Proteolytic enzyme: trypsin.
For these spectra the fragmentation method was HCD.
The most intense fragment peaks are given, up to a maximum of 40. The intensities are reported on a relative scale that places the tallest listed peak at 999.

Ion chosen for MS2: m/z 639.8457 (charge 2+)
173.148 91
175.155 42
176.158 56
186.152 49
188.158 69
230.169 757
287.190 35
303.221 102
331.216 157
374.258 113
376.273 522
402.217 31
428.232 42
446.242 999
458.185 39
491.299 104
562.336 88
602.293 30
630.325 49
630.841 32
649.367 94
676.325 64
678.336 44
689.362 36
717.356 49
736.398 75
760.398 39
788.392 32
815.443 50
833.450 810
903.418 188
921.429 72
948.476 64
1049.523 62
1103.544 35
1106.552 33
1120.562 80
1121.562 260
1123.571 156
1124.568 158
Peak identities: 376.273 (y1 +K[TMT6plex]); 491.299 (y2 +D); 562.336 (y3 +A); 649.367 (y4 +S); 736.398 (y5 +S); 833.450 (y6 +P); 948.476 (y7 +D); 331.216 (b1 +[TMT6plex]-T); 446.242 (b2 +D); 630.325 (b4 +PS); 717.356 (b5 +S); 788.392 (b6 +A); 903.418 (b7 +D); 815.443 (y6-H2O); 428.232 (b2-H2O); 303.221 (a1); 689.362 (a5); 760.398 (a6); 630.841 (prec-H2O²⁺); 458.185 (int PSSAD); 230.169 (cleaved tag)
Suggested sequence: [TMT6plex]-TDPSSADK[TMT6plex]
Assignment confidence: confident
Elemental formula: C48[13C]8H93N11[15N]2O20; Monoisotopic mass: 1277.6869 Da; Precursor error: -7.8 ppm; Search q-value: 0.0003